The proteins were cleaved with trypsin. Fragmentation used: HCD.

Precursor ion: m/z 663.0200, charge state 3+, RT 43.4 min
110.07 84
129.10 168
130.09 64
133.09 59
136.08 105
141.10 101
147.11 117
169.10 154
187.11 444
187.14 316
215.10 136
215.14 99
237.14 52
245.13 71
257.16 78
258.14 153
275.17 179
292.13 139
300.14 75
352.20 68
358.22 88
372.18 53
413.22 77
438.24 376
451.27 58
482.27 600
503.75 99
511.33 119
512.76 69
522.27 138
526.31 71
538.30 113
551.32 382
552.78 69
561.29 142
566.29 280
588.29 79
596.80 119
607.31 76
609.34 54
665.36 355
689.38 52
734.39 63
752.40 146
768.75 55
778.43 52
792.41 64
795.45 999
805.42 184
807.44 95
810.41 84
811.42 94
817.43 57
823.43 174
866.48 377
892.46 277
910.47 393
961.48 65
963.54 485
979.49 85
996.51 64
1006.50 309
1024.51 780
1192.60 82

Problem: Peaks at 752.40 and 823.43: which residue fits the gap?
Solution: It works out to 71.03, which fits alanine (A) (residue mass 71.04).

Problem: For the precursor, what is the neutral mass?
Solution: 1986.038 Da. Working: subtract the proton mass 1.00728 from the m/z, then multiply by 3.

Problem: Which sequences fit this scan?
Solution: DVTLHVSASNPAMLLYQK, probability 0.99

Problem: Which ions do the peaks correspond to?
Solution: 110.07: immonium H, 129.10: y1-H2O, 130.09: y1-NH3, 136.08: immonium Y, 141.10: internal PA-CO, 147.11: y1, 169.10: internal PA, 187.11: a2, 187.14: internal TL-CO, 215.10: b2, 215.14: internal TL, 237.14: internal HV, 245.13: internal ML, 257.16: y2-H2O, 258.14: y2-NH3, 275.17: y2, 292.13: internal YQ, 300.14: internal PAM, 352.20: internal TLH, 358.22: internal MLL, 413.22: internal PAML, 438.24: y3, 451.27: internal VTLH, 482.27: y8^2, 503.75: b10-H2O^2, 512.76: b10^2, 538.30: a5, 551.32: y4, 552.78: b11-NH3^2, 561.29: b11^2, 566.29: b5, 588.29: b12-NH3^2, 596.80: b12^2, 665.36: b6, 734.39: b7-H2O, 752.40: b7, 778.43: y6-NH3, 795.45: y6, 805.42: b8-H2O, 823.43: b8, 866.48: y7, 892.46: b9-H2O, 910.47: b9, 963.54: y8, 996.51: a10, 1006.50: b10-H2O, 1024.51: b10, 1192.60: b12

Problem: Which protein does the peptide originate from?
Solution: Cysteine-rich protein 2-binding protein (KAT14, Q9H8E8), residues 731 to 748.

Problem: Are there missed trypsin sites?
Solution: No.

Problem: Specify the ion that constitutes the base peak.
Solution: Ion y6 is the peak at m/z 795.45: the last 6 residues (MLLYQK), charge 1+.